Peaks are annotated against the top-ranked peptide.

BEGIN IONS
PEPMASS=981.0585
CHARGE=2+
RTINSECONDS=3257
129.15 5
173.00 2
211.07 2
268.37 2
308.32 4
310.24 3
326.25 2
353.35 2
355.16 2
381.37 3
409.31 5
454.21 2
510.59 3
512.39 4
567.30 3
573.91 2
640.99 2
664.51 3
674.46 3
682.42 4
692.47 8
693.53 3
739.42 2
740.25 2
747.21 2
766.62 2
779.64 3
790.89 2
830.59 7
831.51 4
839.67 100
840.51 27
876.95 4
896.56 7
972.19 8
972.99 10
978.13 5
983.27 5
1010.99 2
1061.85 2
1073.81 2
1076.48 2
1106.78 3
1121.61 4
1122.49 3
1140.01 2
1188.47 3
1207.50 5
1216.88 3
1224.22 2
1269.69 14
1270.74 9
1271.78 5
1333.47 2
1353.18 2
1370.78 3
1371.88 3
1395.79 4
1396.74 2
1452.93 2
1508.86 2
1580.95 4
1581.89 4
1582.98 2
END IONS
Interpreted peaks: y11 (1269.69) | y12 +T (1370.78) | y14 +PL (1580.95) | y14^2 (790.89) | y15^2 +P (839.67) | b4 (381.37) | b7 +PLT (692.47) | y1-H2O (129.15) | b7-H2O (674.46) | a4 (353.35) | a7 (664.51) | p-H2O^2 (972.19) | p-NH3^2 (972.99) | b7 13C (693.53) | y11 13C (1270.74) | y12 13C (1371.88) | y14 13C (1581.89)
Proposed sequence: LGLPPLTPEQQEALQKAK [possible]
Neutral mass: 1960.102 Da

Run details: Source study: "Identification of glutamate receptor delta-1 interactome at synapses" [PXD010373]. Taxon: Mus musculus. Sample conditions: strain: Swiss; material: brain synaptic membrane fraction; time: postnatal day 15; extract: immunoprecipitation, on-bead tryptic digest. Proteins were proteolysed with trypsin. Fragmentation was carried out by HCD, with Orbitrap Fusion Lumos as the instrument. Fragment masses are of low resolution, good to about 0.5 m/z.